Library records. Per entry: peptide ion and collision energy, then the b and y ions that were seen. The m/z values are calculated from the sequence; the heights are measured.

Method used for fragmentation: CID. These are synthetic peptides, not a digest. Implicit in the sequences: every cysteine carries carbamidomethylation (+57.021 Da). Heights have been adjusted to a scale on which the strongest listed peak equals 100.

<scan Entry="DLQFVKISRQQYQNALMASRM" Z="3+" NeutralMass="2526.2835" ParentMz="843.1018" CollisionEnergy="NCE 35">
<mz_array>298.138 306.159 357.177 366.208 390.199 393.191 447.220 464.229 466.266 504.245 511.250 544.317 595.269 603.314 608.346 672.375 708.353 720.840 731.409 753.907 779.390 817.936 844.493 874.958 893.433 898.948 910.476 931.525 962.996 967.018 1021.492 1032.538 1086.064 1087.626 1111.573 1150.094 1184.555 1189.624 1206.636 1215.684 1312.614 1343.743 1440.672 1506.806 1819.945</mz_array>
<intensity_array>1 1 12 1 1 3 3 7 2 13 1 3 15 9 2 3 15 2 4 5 16 6 1 3 14 65 8 2 100 5 9 4 57 20 1 4 7 1 1 1 2 1 2 1 1</intensity_array>
<annotation>"y5++" "y2" "b3" "b6++" "y7++" "y3" "y8++" "y4" "b8++" "b4" "y9++" "b9++" "y5" "b5" "b10++" "b11++" "y6" "y12++" "b6" "b12++" "y7" "b13++" "b7" "b14++" "y8" "y15++" "b15++" "b8" "y16++" "b16++" "y9" "b17++" "y18++" "b9" "b19++" "y19++" "y10" "b20++" "y20++" "b10" "y11" "b11" "y12" "b12" "b15"</annotation>
</scan>

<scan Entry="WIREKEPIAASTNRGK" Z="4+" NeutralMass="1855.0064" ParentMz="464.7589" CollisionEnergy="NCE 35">
<mz_array>147.113 158.764 204.134 221.458 237.643 245.137 268.816 281.489 288.167 293.161 300.171 306.510 313.840 331.683 338.861 357.208 360.235 367.201 381.875 398.893 402.720 421.730 424.574 427.903 456.272 459.262 461.586 470.256 474.278 499.600 507.788 519.622 526.798 551.634 557.316 562.317 572.309 575.326 585.314 597.835 636.357 641.351 662.358 691.875 713.409 733.395 778.929 804.432 842.452 855.458 917.516 1052.589</mz_array>
<intensity_array>3 3 2 1 1 1 1 1 5 1 3 2 4 17 90 7 3 21 1 10 42 68 6 2 96 12 1 1 10 8 100 35 15 10 37 17 11 16 8 21 1 3 15 1 23 7 1 10 20 1 1 1</intensity_array>
<annotation>"y1" "y4+++" "y2" "y6+++" "y4++" "y7+++" "y8+++" "b6+++" "y5++" "b4++" "b2" "y9+++" "b7+++" "y6++" "y10+++" "b5++" "y3" "y7++" "y11+++" "b10+++" "y8++" "b6++" "y12+++" "b11+++" "b3" "y9++" "b12+++" "b7++" "y4" "b13+++" "y10++" "y14+++" "b8++" "b14+++" "y15+++" "b9++" "y11++" "y5" "b4" "b10++" "y12++" "b11++" "y6" "b12++" "b5" "y7" "y14++" "y8" "b6" "b15++" "y9" "b8"</annotation>
</scan>

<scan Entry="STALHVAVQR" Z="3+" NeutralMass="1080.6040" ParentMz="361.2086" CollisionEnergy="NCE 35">
<mz_array>152.092 175.119 189.087 201.627 237.145 255.637 260.124 286.679 303.178 305.171 340.690 355.209 373.208 390.224 402.246 411.751 447.269 473.283 497.793 510.267 572.352 609.336 680.373 709.410 779.441 822.494</mz_array>
<intensity_array>1 1 11 1 1 1 1 5 2 1 4 83 1 1 5 10 100 7 5 1 2 1 1 1 1 1</intensity_array>
<annotation>"y2++" "y1" "b2" "y3++" "y4++" "b5++" "b3" "y5++" "y2" "b6++" "b7++" "y6++" "b4" "b8++" "y3" "y7++" "y8++" "y4" "y9++" "b5" "y5" "b6" "b7" "y6" "b8" "y7"</annotation>
</scan>

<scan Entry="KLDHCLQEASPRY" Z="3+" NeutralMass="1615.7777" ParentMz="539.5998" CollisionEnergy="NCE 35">
<mz_array>179.110 182.081 218.121 242.186 247.640 261.637 297.156 327.655 338.182 357.213 361.677 384.197 425.706 435.235 448.226 482.248 494.272 512.748 522.267 548.266 562.264 591.782 593.304 630.793 640.309 654.303 688.307 718.359 722.347 744.849 767.387 850.405 895.445 963.489 1024.488 1095.525 1123.520 1182.557</mz_array>
<intensity_array>1 3 2 5 1 3 1 5 6 6 9 37 26 46 80 6 18 60 87 25 9 27 92 18 2 15 16 10 100 44 28 29 7 3 1 1 2 1</intensity_array>
<annotation>"b3++" "y1" "y3++" "b2" "b4++" "y4++" "y5++" "b5++" "y2" "b3" "y6++" "b6++" "y7++" "y3" "b7++" "y8++" "b4" "b8++" "y4" "b9++" "y9++" "b10++" "y5" "y10++" "b11++" "b5" "y11++" "b12++" "y6" "y12++" "b6" "y7" "b7" "y8" "b8" "b9" "y9" "b10"</annotation>
</scan>

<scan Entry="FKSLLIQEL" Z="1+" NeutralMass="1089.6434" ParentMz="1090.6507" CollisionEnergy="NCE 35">
<mz_array>363.203 389.203 476.287 502.287 589.371 615.371 702.455 728.455 815.487 830.513 943.582 959.556</mz_array>
<intensity_array>2 6 2 5 25 5 81 2 5 44 2 100</intensity_array>
<annotation>"b3" "y3" "b4" "y4" "b5" "y5" "b6" "y6" "y7" "b7" "y8" "b8"</annotation>
</scan>

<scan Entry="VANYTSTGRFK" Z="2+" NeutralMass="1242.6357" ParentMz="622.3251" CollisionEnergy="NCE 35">
<mz_array>285.156 294.181 348.195 398.719 448.219 450.282 475.738 480.251 507.304 537.272 549.267 549.272 572.791 608.352 636.299 695.383 737.346 794.368 796.431 950.469 959.495 1073.537 1097.537 1144.575</mz_array>
<intensity_array>17 5 1 3 10 3 1 11 16 82 7 7 47 19 1 53 1 1 100 8 24 11 7 1</intensity_array>
<annotation>"b3" "y2" "y6++" "y7++" "b4" "y3" "b9++" "y8++" "y4" "y9++" "b5" "b10++" "y10++" "y5" "b6" "y6" "b7" "b8" "y7" "b9" "y8" "y9" "b10" "y10"</annotation>
</scan>

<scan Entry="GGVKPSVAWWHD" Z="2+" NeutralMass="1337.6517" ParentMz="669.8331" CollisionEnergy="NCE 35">
<mz_array>214.119 271.104 313.187 342.214 407.188 439.266 457.183 499.230 526.298 563.277 603.314 612.812 625.367 641.322 643.262 696.404 714.299 813.368 882.483 900.400 997.453 1068.562 1125.548 1205.621 1224.616</mz_array>
<intensity_array>1 10 1 3 6 6 9 3 3 13 100 23 39 59 13 9 7 3 16 4 60 17 3 3 1</intensity_array>
<annotation>"b3" "y2" "b7++" "b4" "y6++" "b5" "y3" "y8++" "b6" "y9++" "b11++" "y10++" "b7" "y11++" "y4" "b8" "y5" "y6" "b9" "y7" "y8" "b10" "y9" "b11" "y10"</annotation>
</scan>

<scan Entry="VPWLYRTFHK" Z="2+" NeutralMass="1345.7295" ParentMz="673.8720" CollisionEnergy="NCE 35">
<mz_array>197.128 284.172 383.208 408.232 426.230 431.240 482.772 496.292 532.288 532.290 575.811 600.819 624.338 659.355 688.389 815.456 851.452 916.504 964.536 1063.572 1150.616 1200.631 1247.668</mz_array>
<intensity_array>1 9 6 1 1 3 2 7 8 8 22 54 100 7 5 6 20 5 16 22 12 17 1</intensity_array>
<annotation>"b2" "y2" "b3" "b6++" "y6++" "y3" "y7++" "b4" "y4" "b8++" "y8++" "b9++" "y9++" "b5" "y5" "b6" "y6" "b7" "y7" "b8" "y8" "b9" "y9"</annotation>
</scan>

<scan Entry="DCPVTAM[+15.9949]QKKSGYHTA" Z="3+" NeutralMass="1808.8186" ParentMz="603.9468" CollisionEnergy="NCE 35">
<mz_array>191.103 246.116 276.065 318.143 328.162 373.118 382.190 446.238 472.186 491.225 510.267 524.234 548.246 573.234 583.785 588.281 619.303 631.797 635.278 644.271 660.308 669.827 719.361 763.373 767.888 791.306 810.369 860.893 891.468 919.365 1019.527 1047.460 1166.562 1175.555 1237.599 1338.647 1482.672</mz_array>
<intensity_array>1 1 8 1 1 1 1 1 1 1 1 1 1 1 2 1 2 1 1 1 1 5 1 1 100 1 3 1 1 1 1 1 1 1 1 1 1</intensity_array>
<annotation>"y2" "y4++" "b2" "y6++" "y3" "b3" "y7++" "y8++" "b4" "y4" "y9++" "b9++" "y5" "b5" "y10++" "b10++" "y11++" "b11++" "y6" "b6" "b12++" "y12++" "y13++" "y7" "y14++" "b7" "b14++" "b15++" "y8" "b8" "y9" "b9" "y10" "b10" "y11" "y12" "b13"</annotation>
</scan>

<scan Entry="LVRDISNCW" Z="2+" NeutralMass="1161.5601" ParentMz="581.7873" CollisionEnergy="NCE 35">
<mz_array>205.097 213.160 299.190 365.128 369.261 399.727 475.711 479.171 479.742 484.288 525.245 566.203 597.372 679.287 684.404 794.314 798.447 950.415 958.477 1049.483</mz_array>
<intensity_array>29 8 1 65 24 4 1 23 51 11 2 40 79 5 34 14 70 29 100 1</intensity_array>
<annotation>"y1" "b2" "b5++" "y2" "b3" "b7++" "y7++" "y3" "b8++" "b4" "y8++" "y4" "b5" "y5" "b6" "y6" "b7" "y7" "b8" "y8"</annotation>
</scan>

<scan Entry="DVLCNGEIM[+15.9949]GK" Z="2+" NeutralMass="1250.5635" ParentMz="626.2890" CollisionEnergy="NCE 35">
<mz_array>204.134 215.103 297.152 328.187 351.170 462.699 464.254 488.217 519.241 568.776 593.296 602.260 650.318 659.282 764.361 788.324 901.408 924.391 1037.475 1048.444 1105.465 1136.544</mz_array>
<intensity_array>7 14 1 19 21 20 21 14 100 56 17 19 25 5 44 12 14 71 20 14 9 1</intensity_array>
<annotation>"y2" "b2" "y5++" "b3" "y3" "y8++" "y4" "b4" "y9++" "y10++" "y5" "b5" "y6" "b6" "y7" "b7" "b8" "y8" "y9" "b9" "b10" "y10"</annotation>
</scan>

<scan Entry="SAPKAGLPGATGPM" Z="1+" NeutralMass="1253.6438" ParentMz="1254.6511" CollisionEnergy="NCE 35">
<mz_array>384.224 405.180 455.261 476.217 512.283 533.239 625.367 630.292 722.420 743.376 779.441 800.397 850.478 871.434 951.526 999.529 1008.547 1096.582 1105.600 1167.619</mz_array>
<intensity_array>1 1 1 1 1 1 9 100 1 6 2 6 27 7 14 2 36 82 11 2</intensity_array>
<annotation>"b4" "y4" "b5" "y5" "b6" "y6" "b7" "y7" "b8" "y8" "b9" "y9" "b10" "y10" "b11" "y11" "b12" "y12" "b13" "y13"</annotation>
</scan>